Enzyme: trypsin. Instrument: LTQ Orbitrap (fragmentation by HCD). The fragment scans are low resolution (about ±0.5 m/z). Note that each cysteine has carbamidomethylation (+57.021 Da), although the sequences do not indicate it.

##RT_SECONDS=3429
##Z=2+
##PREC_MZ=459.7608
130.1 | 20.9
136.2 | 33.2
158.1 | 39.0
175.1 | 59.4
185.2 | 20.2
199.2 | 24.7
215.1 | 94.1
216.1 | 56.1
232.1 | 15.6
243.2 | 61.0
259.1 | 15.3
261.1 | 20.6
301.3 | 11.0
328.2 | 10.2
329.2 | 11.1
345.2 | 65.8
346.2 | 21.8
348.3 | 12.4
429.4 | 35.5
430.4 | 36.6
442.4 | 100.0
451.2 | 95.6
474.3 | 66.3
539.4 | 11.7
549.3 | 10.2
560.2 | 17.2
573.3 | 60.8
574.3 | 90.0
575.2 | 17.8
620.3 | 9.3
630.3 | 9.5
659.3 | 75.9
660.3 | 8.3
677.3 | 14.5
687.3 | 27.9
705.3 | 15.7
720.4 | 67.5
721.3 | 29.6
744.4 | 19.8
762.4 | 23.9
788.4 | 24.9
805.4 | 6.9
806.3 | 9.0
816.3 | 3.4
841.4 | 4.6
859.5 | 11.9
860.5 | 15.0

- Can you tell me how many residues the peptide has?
  The peptide is 7 residues long.

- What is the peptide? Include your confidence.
  (ac)-RFVEIGR [0.90]

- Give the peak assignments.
  * 158.1 = y1-NH3
* 175.1 = y1
* 199.2 = b1
* 215.1 = y2-NH3
* 232.1 = y2
* 328.2 = y3-NH3 or b2-H2O
* 329.2 = b2-NH3
* 345.2 = y3
* 346.2 = b2
* 474.3 = y4
* 573.3 = y5
* 574.3 = b4
* 575.2 = b4+i
* 687.3 = b5
* 720.4 = y6
* 721.3 = y6+i
* 744.4 = b6

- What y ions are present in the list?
  y1, y2, y3, y4, y5 and y6.

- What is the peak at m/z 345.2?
  You are looking at y3 at m/z 345.2, which corresponds to the last 3 residues (IGR), charge 1+.

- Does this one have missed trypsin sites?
  1 skipped, after R1.

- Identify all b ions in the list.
  b1, b2, b4, b5 and b6.